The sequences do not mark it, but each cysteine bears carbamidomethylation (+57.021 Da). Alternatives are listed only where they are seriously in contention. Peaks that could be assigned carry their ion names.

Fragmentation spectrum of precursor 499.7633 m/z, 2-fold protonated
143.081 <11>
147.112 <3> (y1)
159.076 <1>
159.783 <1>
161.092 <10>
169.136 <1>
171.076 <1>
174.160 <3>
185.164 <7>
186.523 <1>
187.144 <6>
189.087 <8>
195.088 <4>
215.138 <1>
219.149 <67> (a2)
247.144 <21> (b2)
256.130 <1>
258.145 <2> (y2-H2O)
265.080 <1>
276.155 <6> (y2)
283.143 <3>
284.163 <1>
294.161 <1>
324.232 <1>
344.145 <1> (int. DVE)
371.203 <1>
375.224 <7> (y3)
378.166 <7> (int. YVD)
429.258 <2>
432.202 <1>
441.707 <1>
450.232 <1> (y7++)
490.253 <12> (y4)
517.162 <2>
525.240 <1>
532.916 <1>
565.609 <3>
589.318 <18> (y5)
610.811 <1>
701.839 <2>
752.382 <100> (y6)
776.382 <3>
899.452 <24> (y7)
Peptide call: VFYVDVEK [firm, 99%]
PTMs: none; Theoretical neutral mass: 997.5120 Da; Share of listed intensity explained: 76%; Backbone bonds with an ion: 7 of 7; Protein: DUF4806 domain-containing protein (C28C12.12, Q95QT5); Location: 179-186; Neutral mass: 997.512 Da; Residues the ladder does not order: none

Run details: The sample under study is from Caenorhabditis elegans. Recorded for this sample: material: whole worm lysate, RNA bait pulldown; time: gravid adult; medium: NGM plates with E. coli HB101. Protein digestion was performed with trypsin. The spectra were recorded on Q Exactive. Peaks come from MaxQuant's processed lists, in which most multiply charged fragments are given as 1+.